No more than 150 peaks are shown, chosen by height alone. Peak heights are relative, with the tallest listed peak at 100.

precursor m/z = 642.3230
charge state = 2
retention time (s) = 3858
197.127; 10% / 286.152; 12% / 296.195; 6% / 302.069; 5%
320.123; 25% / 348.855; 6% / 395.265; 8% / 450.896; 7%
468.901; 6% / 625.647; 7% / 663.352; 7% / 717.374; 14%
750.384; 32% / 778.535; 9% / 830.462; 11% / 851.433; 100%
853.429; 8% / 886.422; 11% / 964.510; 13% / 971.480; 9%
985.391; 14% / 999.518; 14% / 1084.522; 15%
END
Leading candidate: GDFLTSNNFLR - 90%
Modified residues: none
Theoretical neutral mass: 1282.6306 Da
Precursor mass error: +0.7 ppm
Bonds covered: 4 of 10
Stretches of unproven order: G1-F3, N7-R11
Fragment annotation:
320.123 → b3
663.352 → y5
750.384 → y6
851.433 → y7
964.510 → y8

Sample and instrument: Species sampled: Paramecium tetraurelia. Peptides were produced with trypsin as the protease. The peptides were measured on timsTOF Pro 2.